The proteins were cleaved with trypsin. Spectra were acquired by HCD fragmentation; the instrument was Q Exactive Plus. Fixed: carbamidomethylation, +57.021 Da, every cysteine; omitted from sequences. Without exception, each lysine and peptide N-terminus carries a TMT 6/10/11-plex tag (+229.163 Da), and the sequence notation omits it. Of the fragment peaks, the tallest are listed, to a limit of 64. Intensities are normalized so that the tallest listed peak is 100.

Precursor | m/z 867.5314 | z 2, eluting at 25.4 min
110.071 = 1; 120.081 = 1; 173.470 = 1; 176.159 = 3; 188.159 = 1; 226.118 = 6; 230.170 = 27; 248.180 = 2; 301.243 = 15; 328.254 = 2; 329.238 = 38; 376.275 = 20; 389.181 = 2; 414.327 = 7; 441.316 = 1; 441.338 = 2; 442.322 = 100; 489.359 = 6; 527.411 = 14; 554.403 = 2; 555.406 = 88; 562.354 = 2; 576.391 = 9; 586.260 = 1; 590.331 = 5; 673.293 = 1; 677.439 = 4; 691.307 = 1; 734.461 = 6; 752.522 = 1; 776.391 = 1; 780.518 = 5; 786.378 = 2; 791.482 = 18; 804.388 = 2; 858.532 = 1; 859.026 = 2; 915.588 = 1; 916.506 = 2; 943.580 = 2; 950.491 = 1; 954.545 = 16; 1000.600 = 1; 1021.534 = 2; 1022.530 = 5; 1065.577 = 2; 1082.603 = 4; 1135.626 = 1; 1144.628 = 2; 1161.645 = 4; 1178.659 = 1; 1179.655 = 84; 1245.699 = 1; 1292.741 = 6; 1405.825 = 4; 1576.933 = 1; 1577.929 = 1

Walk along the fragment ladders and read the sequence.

The precursor at m/z 867.5314 with charge 2+ has a neutral mass of 1733.048 Da.

y series, reading in from the C-terminus, initial value water plus a proton (19.018):
y1 376.275: +357.257 = K(+229.16)
y2 489.359: +113.084 = L/I
y3 576.391: +87.032 = S
y4 677.439: +101.048 = T
y5 734.461: +57.022 = G
y6 791.482: +57.021 = G
y7 954.545: +163.063 = Y
y8 1082.603: +128.058 = Q
y9 1179.655: +97.052 = P
y10 1292.741: +113.086 = L/I
y11 1405.825: +113.084 = L/I
Step from the final y ion to the whole peptide (MH+): 328.23 = V with the terminal +229.16

The b-ion series, read from the N-terminus, with a start of 1.007 (one proton):
b1 329.238: +328.231 = V with the terminal +229.16
b2 442.322: +113.084 = L/I
b3 555.406: +113.084 = L/I
b5 780.518: +225.112 = a gap (could be P + Q, in either order)
b6 943.580: +163.062 = Y
b7 1000.600: +57.020 = G
b(n) 1245.699: +245.099 = a gap (could be M + N, in either order)
MH+ - H2O - last b ion: 470.35 = a gap (could be K(+229.16) + L/I, in either order)

The peptide that matches is VLIPQYGGTSIK, with a calculated mass of 1733.049 Da. The mass differences alone cannot distinguish L from I.

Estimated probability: 0.99
Fragment ions: 442.32 b2 | 555.41 b3 | 1179.66 y9 | 329.24 b1 | 230.17 cleaved tag | 376.28 y1 | 791.48 y6 | 954.55 y7 | 301.24 a1 | 527.41 a3 | 576.39 y3 | 414.33 a2 | 734.46 y5 | 1292.74 y10 | 489.36 y2 | 226.12 int(PQ) | 780.52 b5 | 590.33 y9 2+ | 1405.83 y11 | 677.44 y4 | 1161.65 y9-H2O | 1082.60 y8 | 389.18 int(PQY) | 943.58 b6 | 859.03 prec-H2O 2+ isotope | 1065.58 y8-NH3 | 858.53 prec-H2O 2+ | 752.52 a5 | 1245.70 b10 | 915.59 a6 | 1000.60 b7